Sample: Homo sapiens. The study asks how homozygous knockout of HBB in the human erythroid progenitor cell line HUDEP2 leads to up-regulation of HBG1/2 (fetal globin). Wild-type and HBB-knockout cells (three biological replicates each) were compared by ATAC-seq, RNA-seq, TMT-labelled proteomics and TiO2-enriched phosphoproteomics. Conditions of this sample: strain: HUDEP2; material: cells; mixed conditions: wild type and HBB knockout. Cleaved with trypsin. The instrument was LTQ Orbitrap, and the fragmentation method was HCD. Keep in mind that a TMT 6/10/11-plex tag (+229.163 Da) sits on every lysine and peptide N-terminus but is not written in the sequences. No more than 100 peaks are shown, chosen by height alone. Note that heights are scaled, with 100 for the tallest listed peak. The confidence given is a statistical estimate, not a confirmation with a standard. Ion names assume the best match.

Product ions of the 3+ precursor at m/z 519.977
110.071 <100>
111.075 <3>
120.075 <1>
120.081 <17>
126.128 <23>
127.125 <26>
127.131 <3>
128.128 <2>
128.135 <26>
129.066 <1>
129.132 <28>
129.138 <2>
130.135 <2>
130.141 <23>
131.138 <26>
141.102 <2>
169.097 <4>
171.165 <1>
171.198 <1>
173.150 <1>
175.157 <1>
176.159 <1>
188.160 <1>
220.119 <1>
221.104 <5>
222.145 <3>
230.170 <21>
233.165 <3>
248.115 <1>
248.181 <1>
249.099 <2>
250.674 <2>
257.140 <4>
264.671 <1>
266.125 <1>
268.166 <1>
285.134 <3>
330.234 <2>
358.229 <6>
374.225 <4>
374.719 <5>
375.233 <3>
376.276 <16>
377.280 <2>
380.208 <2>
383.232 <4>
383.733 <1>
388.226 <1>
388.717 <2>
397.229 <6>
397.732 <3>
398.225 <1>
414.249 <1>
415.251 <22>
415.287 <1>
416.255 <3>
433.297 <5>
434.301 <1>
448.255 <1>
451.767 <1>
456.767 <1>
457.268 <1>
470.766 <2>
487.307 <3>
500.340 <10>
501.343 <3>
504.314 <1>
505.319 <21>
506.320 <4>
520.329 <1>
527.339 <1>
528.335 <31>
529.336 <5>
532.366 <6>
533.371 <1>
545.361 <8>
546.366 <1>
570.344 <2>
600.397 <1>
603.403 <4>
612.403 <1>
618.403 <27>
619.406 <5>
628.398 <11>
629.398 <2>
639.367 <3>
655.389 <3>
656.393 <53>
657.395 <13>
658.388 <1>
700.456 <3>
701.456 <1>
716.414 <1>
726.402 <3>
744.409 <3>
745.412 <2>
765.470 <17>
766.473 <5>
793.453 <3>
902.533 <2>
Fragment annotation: y1 = 376.276 | y2 = 505.319 | y3 = 618.403 | y4 = 765.470 | y5 = 902.533 | y5++ = 451.767 | b1 = 358.229 | b2 = 415.251 | b3 = 528.335 | b4 = 656.393 | b5 = 793.453 | b5++ = 397.229 | b6++ = 470.766 | y2-H2O = 487.307 | y3-H2O = 600.397 | b2-NH3 = 398.225 | b4-NH3 = 639.367 | b5-H2O++ = 388.226 | b5-NH3++ = 388.717 | a1 = 330.234 | a3 = 500.340 | a4 = 628.398 | int HF-CO = 257.140 | int QH = 266.125 | int HF = 285.134 | immonium H = 110.071 | immonium F = 120.081 | tag ion = 230.170 | reporter ion = 126.128 | reporter ion = 127.125 | reporter ion = 127.131 | reporter ion = 128.128 | reporter ion = 128.135 | reporter ion = 129.132 | reporter ion = 129.138 | reporter ion = 130.135 | reporter ion = 130.141 | reporter ion = 131.138 | immonium H iso1 = 111.075 | y1 iso1 = 377.280 | b5++ iso1 = 397.732 | b2 iso1 = 416.255 | a3 iso1 = 501.343 | y2 iso1 = 506.320 | b3 iso1 = 529.336 | y3 iso1 = 619.406 | a4 iso1 = 629.398 | b4 iso1 = 657.395 | y4 iso1 = 766.473
Match: QGLQHFLEK
Confidence: 0.99
Not ruled out: none found
Modified residues: only the fixed ones
Formula: C66[13C]8H118N16[15N]2O18
Species: Homo sapiens
Observed mass: 1556.909 Da
Residues whose order the peaks leave open: none
Probably mixed in: GSPVSSLPAVGK (3+, m/z 519.65): b2 = 374.225 | y2 = 433.297 | y3 = 532.366 | b4 = 570.344 | y4 = 603.403 | y5 = 700.456 | b6 = 744.409